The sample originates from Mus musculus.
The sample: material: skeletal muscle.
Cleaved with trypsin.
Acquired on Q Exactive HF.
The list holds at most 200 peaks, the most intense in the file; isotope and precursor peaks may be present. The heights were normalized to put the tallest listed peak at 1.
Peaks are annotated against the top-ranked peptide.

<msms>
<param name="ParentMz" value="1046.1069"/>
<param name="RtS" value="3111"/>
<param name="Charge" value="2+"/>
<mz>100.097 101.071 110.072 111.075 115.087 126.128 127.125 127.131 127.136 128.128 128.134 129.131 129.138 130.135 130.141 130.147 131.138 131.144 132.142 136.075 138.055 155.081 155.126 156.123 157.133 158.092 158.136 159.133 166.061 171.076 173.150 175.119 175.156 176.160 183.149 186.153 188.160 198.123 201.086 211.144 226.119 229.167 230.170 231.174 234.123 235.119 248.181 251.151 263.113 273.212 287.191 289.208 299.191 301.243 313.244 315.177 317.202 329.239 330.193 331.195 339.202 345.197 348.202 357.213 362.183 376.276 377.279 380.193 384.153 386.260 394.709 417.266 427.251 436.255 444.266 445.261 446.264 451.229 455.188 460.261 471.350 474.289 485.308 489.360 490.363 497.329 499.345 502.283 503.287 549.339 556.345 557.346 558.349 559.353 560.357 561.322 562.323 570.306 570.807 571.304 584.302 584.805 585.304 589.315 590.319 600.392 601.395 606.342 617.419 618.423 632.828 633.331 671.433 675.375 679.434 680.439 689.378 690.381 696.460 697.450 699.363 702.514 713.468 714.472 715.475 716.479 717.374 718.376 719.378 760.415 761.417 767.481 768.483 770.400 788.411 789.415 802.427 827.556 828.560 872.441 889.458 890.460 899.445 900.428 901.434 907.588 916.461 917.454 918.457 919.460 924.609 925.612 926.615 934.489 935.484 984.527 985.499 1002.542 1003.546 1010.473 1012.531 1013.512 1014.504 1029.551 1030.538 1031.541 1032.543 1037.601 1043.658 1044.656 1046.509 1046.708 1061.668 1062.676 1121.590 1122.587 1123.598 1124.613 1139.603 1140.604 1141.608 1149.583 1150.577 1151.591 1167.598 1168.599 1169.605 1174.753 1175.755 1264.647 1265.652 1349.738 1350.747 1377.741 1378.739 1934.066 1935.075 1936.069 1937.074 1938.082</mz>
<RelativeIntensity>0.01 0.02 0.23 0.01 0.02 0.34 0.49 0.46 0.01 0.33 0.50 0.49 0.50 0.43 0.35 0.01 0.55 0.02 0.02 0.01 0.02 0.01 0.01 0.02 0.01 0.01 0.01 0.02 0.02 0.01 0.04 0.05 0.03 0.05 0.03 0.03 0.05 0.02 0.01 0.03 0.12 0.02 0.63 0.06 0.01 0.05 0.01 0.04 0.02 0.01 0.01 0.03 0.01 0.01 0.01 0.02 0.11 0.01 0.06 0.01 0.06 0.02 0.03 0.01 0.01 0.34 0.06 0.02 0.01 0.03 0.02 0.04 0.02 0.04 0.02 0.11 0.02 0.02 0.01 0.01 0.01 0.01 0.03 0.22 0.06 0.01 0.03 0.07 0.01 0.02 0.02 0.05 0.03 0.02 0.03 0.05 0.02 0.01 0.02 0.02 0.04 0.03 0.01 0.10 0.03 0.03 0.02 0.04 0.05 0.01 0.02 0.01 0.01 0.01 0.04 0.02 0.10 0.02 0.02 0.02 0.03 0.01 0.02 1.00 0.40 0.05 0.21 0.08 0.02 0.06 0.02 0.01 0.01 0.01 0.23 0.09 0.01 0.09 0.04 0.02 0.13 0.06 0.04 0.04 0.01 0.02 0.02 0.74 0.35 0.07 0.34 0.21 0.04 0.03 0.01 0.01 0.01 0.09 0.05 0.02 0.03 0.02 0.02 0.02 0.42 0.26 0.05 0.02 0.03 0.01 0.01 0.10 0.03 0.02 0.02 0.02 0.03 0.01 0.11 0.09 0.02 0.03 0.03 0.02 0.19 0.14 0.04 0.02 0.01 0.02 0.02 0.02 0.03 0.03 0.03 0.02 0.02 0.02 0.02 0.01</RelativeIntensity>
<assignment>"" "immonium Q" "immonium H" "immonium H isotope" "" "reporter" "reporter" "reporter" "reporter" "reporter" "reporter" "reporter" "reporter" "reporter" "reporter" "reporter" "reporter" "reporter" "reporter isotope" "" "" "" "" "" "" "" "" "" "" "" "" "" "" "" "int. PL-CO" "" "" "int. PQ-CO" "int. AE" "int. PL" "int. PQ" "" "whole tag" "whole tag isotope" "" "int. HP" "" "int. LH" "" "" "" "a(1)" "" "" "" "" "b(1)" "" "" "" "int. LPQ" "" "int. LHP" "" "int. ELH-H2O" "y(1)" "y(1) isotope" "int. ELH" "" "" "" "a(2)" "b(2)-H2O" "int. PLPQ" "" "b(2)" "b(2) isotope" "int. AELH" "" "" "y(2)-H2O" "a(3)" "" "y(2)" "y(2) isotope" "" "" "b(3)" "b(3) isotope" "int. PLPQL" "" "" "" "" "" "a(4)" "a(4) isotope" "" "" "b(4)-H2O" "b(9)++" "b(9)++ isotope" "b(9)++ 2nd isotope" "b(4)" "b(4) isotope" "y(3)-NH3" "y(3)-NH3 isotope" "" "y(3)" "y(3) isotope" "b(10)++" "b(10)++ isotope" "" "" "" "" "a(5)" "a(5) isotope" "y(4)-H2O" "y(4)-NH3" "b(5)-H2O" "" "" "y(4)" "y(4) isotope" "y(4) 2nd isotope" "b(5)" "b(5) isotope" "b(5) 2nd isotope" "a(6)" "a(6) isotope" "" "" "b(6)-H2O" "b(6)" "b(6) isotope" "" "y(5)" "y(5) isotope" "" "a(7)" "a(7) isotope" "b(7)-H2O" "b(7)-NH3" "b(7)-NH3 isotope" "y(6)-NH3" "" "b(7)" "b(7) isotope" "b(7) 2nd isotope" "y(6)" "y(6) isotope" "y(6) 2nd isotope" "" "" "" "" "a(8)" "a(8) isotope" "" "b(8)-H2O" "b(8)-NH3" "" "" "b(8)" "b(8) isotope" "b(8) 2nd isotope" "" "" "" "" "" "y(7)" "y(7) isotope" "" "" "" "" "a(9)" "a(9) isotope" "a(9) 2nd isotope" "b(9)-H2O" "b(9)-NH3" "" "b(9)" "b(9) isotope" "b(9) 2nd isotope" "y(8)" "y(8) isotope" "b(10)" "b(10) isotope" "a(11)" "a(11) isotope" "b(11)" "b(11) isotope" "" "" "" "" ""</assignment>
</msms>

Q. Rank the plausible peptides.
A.
#1 (+229.16)-SQGSQAELHPLPQLK(+229.16), 99%

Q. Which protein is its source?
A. Serine/threonine-protein phosphatase 2A 56 kDa regulatory subunit alpha isoform (Ppp2r5a, Q6PD03), residues 46 to 60.

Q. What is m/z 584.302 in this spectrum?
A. m/z 584.302 represents b(9)++, namely the first 9 residues (SQGSQAELH), charge 2+.